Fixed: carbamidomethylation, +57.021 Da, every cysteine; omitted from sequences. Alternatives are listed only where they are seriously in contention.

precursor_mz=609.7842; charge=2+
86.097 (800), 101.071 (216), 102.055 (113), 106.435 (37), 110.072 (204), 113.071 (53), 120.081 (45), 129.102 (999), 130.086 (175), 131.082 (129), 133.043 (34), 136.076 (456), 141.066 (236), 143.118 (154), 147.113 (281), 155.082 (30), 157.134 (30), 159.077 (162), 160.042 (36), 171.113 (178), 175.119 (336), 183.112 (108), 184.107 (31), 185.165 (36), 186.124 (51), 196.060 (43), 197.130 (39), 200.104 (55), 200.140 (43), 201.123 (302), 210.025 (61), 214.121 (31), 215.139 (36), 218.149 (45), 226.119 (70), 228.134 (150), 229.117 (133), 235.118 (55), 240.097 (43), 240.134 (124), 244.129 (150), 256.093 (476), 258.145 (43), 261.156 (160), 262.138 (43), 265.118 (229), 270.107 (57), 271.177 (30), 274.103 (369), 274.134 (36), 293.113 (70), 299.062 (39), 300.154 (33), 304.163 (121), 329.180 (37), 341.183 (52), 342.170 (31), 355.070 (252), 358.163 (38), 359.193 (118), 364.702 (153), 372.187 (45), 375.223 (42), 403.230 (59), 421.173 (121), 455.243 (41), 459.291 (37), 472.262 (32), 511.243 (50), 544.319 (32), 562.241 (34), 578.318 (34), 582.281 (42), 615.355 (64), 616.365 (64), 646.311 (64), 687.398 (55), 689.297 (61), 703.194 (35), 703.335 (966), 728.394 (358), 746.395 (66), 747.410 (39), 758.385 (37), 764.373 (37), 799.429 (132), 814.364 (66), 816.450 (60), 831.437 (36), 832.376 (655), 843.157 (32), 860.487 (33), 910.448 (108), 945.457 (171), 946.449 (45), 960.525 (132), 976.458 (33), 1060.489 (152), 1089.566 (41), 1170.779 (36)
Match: GTDLEGNEVER
Assignment confidence: near certain, 99%
Chemical formula: C48H79N15O22
Calculated monoisotopic mass: 1217.5524 Da
Error: +1.2 ppm
Backbone bonds with an ion: 8 of 10
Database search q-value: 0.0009
Order not fixed by the main ion series: G1-T2, N7-E8
Fragment ions: y6 = 703.335 | immonium L/I = 86.097 | y7 = 832.376 | b3-H2O = 256.093 | b3 = 274.103 | y1 = 175.119 | b2-H2O = 141.066 | y8 = 945.457 | b2 = 159.077 | y9 = 1060.489 | a2 = 131.082 | y2 = 304.163 | immonium E = 102.055 | y7-H2O = 814.364 | y5 = 646.311 | y3 = 403.230 | DLE internal = 358.163 | LEG internal = 300.154
Likely interfering peptide: YEQAPGDIQAK, charge 2, m/z 610.30; its peaks: y1 = 147.113 | y2 = 218.149 | b2 = 293.113 | b3 = 421.173 | y4 = 459.291 | y7 = 728.394 | y8 = 799.429

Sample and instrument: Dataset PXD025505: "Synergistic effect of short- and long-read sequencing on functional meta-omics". Conditions of this sample: organism: human gut metagenome; material: feces; clinical group: healthy; extract: protein fraction from sequential DNA/RNA/protein extraction, in-gel tryptic digest. The digesting enzyme was trypsin. Data acquired on Q Exactive HF.